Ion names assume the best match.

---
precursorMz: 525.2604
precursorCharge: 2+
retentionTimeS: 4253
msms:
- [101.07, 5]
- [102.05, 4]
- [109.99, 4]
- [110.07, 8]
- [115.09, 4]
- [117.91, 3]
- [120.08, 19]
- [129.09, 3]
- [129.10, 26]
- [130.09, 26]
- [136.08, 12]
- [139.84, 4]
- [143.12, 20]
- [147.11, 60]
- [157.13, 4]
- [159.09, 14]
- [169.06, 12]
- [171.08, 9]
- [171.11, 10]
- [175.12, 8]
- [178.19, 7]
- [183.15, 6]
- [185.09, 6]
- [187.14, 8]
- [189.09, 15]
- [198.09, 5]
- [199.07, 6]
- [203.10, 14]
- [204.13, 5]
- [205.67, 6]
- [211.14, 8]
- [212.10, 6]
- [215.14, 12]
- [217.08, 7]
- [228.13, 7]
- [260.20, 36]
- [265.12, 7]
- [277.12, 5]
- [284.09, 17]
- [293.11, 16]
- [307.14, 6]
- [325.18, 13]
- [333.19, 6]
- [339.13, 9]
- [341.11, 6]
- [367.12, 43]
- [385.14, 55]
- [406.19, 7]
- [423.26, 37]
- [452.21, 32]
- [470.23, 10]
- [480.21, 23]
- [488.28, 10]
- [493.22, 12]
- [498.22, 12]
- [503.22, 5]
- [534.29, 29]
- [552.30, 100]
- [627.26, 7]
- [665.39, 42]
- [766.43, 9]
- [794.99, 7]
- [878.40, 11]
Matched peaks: y1+ +K 147.11 | y2+ +L 260.20 | y3+ +Y 423.26 | y4+ +E 552.30 | y5+ +I 665.39 | y5++ 333.19 | y6+ +T 766.43 | b2+ +(pyro)-QG 169.06 | b3+ +D 284.09 | b4+ +T 385.14 | b5+ +I 498.22 | b6+ +E 627.26 | y1-H2O+ 129.10 | y1-NH3+ 130.09 | y4-H2O+ 534.29 | b4-H2O+ 367.12 | b5-H2O+ 480.21 | internal TI-CO 187.14 | internal DT-CO 189.09 | internal DT-H2O 199.07 | internal TI 215.14 | internal DT 217.08 | internal EY-CO 265.12 | internal EY 293.11 | internal IEY 406.19 | Q immonium 101.07 | E immonium 102.05 | Y immonium 136.08
Assignment: (pyro)-QGDTIEYLK [99%]
Theoretical neutral mass: 1048.5077 Da
Intensity explained: 67%
Bonds covered: 7 of 8
Source protein: Transmembrane protein 192 (TMEM192, Q8IY95)
Organism: Homo sapiens
Order not shown by the fragments: Q1-G2

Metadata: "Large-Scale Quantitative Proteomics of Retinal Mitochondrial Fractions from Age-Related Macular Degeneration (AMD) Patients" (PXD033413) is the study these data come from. Material from Homo sapiens was analysed. Label-free quantitative proteomics of organelle (mitochondria)-enriched fractions of retinal pigment epithelium from human donor eyes, comparing donors without AMD (Minnesota Grading System stage 1) with donors with early AMD (stage 2). The aim is to find dysregulation of the RPE mitochondrial proteome during the transition from healthy aging to early AMD. Experimental condition: material: retinal pigment epithelium, organelle-enriched fraction; clinical group: no AMD (Minnesota Grading System stage 1). Digestion: trypsin. Mass spectrometer: Orbitrap Fusion Lumos.